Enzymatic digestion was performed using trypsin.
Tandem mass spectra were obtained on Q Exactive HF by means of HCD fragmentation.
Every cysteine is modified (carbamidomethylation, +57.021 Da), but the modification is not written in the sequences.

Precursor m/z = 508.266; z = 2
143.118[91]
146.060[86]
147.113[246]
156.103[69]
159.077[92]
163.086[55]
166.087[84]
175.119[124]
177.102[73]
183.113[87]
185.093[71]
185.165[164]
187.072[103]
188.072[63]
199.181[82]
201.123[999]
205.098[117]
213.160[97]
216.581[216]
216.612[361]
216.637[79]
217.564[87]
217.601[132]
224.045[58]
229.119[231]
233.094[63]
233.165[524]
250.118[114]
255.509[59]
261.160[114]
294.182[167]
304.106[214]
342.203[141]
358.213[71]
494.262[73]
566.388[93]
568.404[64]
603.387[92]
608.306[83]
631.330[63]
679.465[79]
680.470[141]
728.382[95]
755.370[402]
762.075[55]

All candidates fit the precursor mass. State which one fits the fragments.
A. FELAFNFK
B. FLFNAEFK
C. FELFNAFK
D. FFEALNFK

Choice B, FLFNAEFK.

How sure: 98%
Matched peaks:
m/z 147.113: y(1)
m/z 294.182: y(2)
m/z 494.262: y(4)
m/z 608.306: y(5)
m/z 755.370: y(6)
m/z 261.160: b(2)
m/z 233.165: a(2)